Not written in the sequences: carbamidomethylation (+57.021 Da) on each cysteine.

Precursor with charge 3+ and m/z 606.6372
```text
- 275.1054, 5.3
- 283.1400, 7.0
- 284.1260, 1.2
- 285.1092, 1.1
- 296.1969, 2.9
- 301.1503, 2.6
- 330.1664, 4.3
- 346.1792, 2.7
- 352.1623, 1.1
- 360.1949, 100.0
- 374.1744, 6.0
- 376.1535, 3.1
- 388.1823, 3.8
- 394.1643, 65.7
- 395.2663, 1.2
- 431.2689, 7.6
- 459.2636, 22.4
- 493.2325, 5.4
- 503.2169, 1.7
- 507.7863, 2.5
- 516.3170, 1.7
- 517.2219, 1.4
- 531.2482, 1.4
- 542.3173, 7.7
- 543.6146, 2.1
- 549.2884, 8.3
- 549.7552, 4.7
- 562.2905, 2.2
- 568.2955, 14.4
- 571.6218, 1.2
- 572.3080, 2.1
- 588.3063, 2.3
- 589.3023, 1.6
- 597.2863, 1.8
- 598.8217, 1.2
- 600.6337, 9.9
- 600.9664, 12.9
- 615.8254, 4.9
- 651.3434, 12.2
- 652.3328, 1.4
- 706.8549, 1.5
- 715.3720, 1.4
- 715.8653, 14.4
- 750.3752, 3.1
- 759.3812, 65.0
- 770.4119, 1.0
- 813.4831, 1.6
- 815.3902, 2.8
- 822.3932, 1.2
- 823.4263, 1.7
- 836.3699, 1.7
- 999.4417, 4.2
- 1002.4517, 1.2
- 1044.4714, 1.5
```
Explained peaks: 516.32 (y4), 507.79 (y8(2+)), 572.31 (y9(2+)), 615.83 (y10(2+)), 651.34 (y11(2+)), 715.87 (y12(2+)), 759.38 (y13(2+)), 823.43 (y14(2+)), 549.29 (y14(3+)), 568.30 (y15(3+)), 301.15 (b3), 388.18 (b4), 517.22 (b5), 822.39 (b15(2+)), 770.41 (y6-17), 706.85 (y12-18(2+)), 750.38 (y13-18(2+)), 283.14 (b3-18), 284.13 (b3-17), 600.63 (precursor-18(3+)), 600.97 (precursor-17(3+))
Proposed peptide: DGKSEASENIRDIVER
Probability correct: 99%
Molecular formula: C73H124N24O30
Monoisotopic mass: 1816.8915 Da
Error: -1.0 ppm
Intensity explained: 39%
Cleavages seen: 10 of 15
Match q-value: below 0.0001
From protein: Carbonic anhydrase (MXAN_0617, Q1DEN8)
Position in protein: 125-140
Precursor neutral mass: 1816.890 Da

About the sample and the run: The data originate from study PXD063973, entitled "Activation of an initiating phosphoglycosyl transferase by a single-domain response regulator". The sample was prepared from Myxococcus xanthus DK 1622. The study asks how the phosphorylated single-domain response regulator EpsW activates exopolysaccharide biosynthesis in Myxococcus xanthus. It compares whole-cell proteomes of an epsW deletion mutant and wild type, and uses MiniTurbo proximity labelling (mTurbo-EpsW versus an sfGFP-mTurbo control) in wild type, difE and difD difG mutant backgrounds to find EpsW interaction partners. Sample details: strain: DK1622 background; material: cells. Digestion protease: trypsin. MS2 spectra: HCD, acquired on Orbitrap Exploris 480.